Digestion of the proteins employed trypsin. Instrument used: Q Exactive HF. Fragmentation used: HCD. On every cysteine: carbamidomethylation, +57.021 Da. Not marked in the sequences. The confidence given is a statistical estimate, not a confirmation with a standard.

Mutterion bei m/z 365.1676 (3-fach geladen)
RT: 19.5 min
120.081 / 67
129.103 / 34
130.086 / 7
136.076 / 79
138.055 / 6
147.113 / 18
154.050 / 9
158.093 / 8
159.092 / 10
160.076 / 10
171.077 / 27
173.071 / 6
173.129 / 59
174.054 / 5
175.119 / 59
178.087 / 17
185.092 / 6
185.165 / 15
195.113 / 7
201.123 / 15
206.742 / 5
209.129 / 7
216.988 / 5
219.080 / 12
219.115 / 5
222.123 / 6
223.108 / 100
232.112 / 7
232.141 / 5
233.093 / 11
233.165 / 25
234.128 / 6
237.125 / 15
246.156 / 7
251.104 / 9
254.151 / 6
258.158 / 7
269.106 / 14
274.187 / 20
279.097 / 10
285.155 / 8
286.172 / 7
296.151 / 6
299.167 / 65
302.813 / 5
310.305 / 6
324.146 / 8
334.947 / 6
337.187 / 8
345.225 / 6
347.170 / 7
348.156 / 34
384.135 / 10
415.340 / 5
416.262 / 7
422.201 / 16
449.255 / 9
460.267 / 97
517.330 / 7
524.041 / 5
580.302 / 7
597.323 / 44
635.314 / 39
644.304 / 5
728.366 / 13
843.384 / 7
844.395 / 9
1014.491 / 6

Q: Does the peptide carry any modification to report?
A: No modification to report.

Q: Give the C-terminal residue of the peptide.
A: It is arginine (R).

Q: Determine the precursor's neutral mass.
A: Mass (neutral) 1092.481 Da, computed as (m/z − 1.00728) × 3.

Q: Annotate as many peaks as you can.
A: y1 = 175.119, y2 = 274.187, y3 = 460.267, y4 = 597.323, y4++ = 299.167, y5 = 728.366, y6++ = 422.201, b2 = 251.104, y1-NH3 = 158.093, y3-NH3++ = 222.123, y4-NH3 = 580.302, b2-H2O = 233.093, a2 = 223.108, internal MH = 269.106, internal YD = 279.097, internal HW-CO = 296.151, internal HW = 324.146, internal DMH = 384.135, Imm-Y = 136.076, Imm-W = 159.092

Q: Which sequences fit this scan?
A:
1. SYDMHWVR [near certain]

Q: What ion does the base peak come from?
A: The signal at m/z 223.108 is annotated a2: the first 2 residues (SY), charge 1+, minus CO.